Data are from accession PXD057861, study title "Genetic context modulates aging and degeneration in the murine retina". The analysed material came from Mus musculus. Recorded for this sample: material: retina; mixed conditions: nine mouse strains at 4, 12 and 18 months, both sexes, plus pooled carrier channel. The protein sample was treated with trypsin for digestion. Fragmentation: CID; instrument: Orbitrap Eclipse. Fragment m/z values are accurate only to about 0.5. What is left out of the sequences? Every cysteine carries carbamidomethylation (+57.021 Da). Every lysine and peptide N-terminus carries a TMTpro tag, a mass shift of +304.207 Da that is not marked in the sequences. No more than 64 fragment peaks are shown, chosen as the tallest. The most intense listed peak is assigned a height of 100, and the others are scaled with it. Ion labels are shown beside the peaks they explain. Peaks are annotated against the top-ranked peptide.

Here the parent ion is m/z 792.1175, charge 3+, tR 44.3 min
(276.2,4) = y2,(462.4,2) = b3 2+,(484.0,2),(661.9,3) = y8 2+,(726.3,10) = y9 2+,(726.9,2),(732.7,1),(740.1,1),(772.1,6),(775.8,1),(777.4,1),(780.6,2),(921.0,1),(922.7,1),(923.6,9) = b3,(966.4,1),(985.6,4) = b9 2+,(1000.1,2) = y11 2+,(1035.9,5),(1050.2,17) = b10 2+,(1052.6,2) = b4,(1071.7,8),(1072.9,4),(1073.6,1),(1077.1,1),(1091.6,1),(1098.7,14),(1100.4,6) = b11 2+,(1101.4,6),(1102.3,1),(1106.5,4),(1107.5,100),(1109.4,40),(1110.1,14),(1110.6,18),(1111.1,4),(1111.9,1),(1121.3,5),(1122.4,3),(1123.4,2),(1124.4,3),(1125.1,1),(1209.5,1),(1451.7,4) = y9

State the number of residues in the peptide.
12 residues.

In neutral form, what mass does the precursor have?
Subtract 1.00728 from the m/z and multiply the result by 3: 2373.331 Da.

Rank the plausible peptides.
AKDELNEKEETR
Confidence: almost certain, 99%

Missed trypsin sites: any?
2: after K2 and K8.